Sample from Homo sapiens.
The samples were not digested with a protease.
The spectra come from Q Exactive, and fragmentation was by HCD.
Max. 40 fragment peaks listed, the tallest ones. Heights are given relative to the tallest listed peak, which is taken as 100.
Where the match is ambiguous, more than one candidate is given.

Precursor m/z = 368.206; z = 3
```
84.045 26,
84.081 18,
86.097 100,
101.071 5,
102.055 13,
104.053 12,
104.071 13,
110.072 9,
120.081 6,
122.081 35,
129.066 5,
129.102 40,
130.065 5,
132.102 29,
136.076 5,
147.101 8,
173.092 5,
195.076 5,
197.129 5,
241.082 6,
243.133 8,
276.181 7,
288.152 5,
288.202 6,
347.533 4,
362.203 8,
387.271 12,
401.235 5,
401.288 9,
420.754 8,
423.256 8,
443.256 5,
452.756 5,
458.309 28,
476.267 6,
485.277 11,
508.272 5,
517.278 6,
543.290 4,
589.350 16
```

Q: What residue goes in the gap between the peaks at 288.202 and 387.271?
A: That is a gap of 99.069, so it matches valine (V) (residue mass 99.068).

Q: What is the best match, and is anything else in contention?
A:
* QEGAKMAVRL [0.99]

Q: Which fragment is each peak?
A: 84.045 (Imm-E-H2O), 84.081 (Imm-K-NH3), 86.097 (Imm-L/I), 101.071 (a1), 102.055 (Imm-E), 104.053 (Imm-M), 129.066 (int GA), 132.102 (y1), 241.082 (b2-NH3), 288.202 (y2), 362.203 (precursor-H2O 3+), 387.271 (y3), 423.256 (y8 2+), 458.309 (y4), 589.350 (y5)

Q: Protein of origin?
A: Junction plakoglobin (JUP, P14923), residues 257 to 266; it is shared, with other genes numbering 1.

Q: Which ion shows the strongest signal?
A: The peak at m/z 86.097 is Imm-L/I: the immonium ion of leucine or isoleucine.

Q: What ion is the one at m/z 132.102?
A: m/z 132.102 represents y1, namely the last residue (L), charge 1+.